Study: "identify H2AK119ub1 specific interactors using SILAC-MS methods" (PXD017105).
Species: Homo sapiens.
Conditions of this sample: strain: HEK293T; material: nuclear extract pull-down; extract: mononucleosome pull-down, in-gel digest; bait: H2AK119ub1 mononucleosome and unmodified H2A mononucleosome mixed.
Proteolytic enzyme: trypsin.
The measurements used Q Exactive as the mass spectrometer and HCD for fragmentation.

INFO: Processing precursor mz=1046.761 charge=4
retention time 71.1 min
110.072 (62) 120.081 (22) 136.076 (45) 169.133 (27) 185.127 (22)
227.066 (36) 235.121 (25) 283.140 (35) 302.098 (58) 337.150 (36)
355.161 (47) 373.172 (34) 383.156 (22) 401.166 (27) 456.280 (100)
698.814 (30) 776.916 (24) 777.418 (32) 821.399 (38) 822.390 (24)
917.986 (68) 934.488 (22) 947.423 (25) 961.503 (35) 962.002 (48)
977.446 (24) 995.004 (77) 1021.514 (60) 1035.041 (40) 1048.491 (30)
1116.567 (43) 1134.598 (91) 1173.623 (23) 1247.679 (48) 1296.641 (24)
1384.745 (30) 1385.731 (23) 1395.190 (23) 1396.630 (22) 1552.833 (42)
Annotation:
* 110.07 = immonium H
* 120.08 = immonium F
* 136.08 = immonium Y
* 185.13 = y1
* 227.07 = b2-H2O
* 235.12 = HP internal
* 283.14 = PAN internal
* 302.10 = b3
* 373.17 = a4
* 383.16 = b4-H2O
* 401.17 = b4
* 456.28 = y4
* 698.81 = b12^2
* 776.92 = y14^2
* 777.42 = y14^2 iso1
* 821.40 = y7
* 917.99 = y17^2
* 934.49 = y8
* 947.42 = b8
* 961.50 = y18^2
* 962.00 = y18^2 iso1
* 1021.51 = y9
* 1035.04 = y19^2
* 1116.57 = y20^2
* 1134.60 = y10
* 1247.68 = y11
* 1296.64 = y23^2
* 1384.75 = y12
* 1396.63 = b12
* 1552.83 = y14
Plausible peptides: {"EDGVYVFHPHSQPVSC(+57.02)LYFSPANPAHILSLSYDGTLR(+10.01)": 0.99}
Calculated mass: 4183.0137 Da
Explained intensity: 78%
Backbone bonds with an ion: 18 of 36
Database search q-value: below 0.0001
Protein's organism: Homo sapiens
Neutral mass: 4183.015 Da
Residues the ladder does not order: E1-G3, Y5-H8, P9-Q12, P13-V14, S15-L17, P21-N23, P24-A25, S31-D33, G34-L36